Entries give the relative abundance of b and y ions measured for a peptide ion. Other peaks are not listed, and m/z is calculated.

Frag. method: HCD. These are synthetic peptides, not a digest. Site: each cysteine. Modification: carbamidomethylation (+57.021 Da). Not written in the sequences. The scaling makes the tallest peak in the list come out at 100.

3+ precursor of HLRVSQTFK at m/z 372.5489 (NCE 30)
147.1128  75 (y1)
204.1293  12 (b3++)
251.1503  27 (b2)
253.6635  4 (b4++)
262.1474  2 (y4++)
294.1812  19 (y2)
297.1795  22 (b5++)
361.2088  98 (b6++)
395.2289  8 (y3)
407.2514  8 (b3)
411.7327  100 (b7++)
433.2481  11 (y7++)
485.2669  18 (b8++)
489.7902  78 (y8++)
593.3518  10 (b5)
610.3195  3 (y5)
709.3879  3 (y6)
721.4104  36 (b6)
822.4581  19 (b7)

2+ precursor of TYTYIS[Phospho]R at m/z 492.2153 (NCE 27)
175.1190  20 (y1)
265.1183  100 (b2)
342.1173  5 (y2)
360.1598  3 (y5++)
366.1660  17 (b3)
455.2014  3 (y3)
618.2647  20 (y4)
719.3124  90 (y5)
882.3757  7 (y6)

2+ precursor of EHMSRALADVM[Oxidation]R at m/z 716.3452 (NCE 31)
175.1190  27 (y1)
267.1088  18 (b2)
322.1544  2 (y2)
398.1493  8 (b3)
421.2228  53 (y3)
485.1813  2 (b4)
506.2375  9 (b9++)
536.2497  3 (y4)
555.7717  5 (b10++)
583.2944  4 (y10++)
607.2868  3 (y5)
629.2894  4 (b11++)
641.2824  5 (b5)
651.8239  43 (y11++)
712.3195  3 (b6)
720.3709  3 (y6)
791.4080  5 (y7)
825.4036  5 (b7)
896.4407  4 (b8)
1011.4677  100 (b9)
1110.5360  6 (b10)
1257.5714  6 (b11)

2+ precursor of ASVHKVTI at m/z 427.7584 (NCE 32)
132.1019  78 (y1)
159.0764  50 (b2)
233.1496  67 (y2)
299.1896  78 (y5++)
348.7238  46 (y6++)
362.2110  9 (b7++)
392.2398  54 (y7++)
395.2037  43 (b4)
460.3130  57 (y4)
523.2987  54 (b5)
597.3719  100 (y5)
622.3671  52 (b6)
696.4403  18 (y6)
723.4148  21 (b7)
783.4723  11 (y7)

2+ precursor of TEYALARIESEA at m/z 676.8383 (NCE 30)
219.0975  4 (y2)
231.0975  100 (b2)
306.1296  12 (y3)
394.1609  31 (b3)
465.1980  16 (b4)
578.2820  4 (b5)
704.3574  17 (y6)
775.3945  46 (y7)
805.4203  12 (b7)
888.4785  49 (y8)
918.5043  7 (b8)
959.5156  55 (y9)
1047.5470  24 (b9)
1122.5790  77 (y10)
1134.5790  11 (b10)

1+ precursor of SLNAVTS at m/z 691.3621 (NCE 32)
201.1234  20 (b2)
207.0975  7 (y2)
315.1663  68 (b3)
386.2034  100 (b4)
485.2718  10 (b5)
586.3195  4 (b6)

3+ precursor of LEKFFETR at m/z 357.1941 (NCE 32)
175.1190  15 (y1)
243.1339  3 (b2)
276.1666  57 (y2)
405.2092  33 (y3)
552.2776  67 (y4)
699.3461  100 (y5)

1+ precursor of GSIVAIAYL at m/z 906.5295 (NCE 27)
258.1448  15 (b3)
295.1652  23 (y2)
357.2133  25 (b4)
366.2024  6 (y3)
428.2504  100 (b5)
479.2864  5 (y4)
541.3344  34 (b6)
550.3235  2 (y5)
612.3715  39 (b7)
775.4349  11 (b8)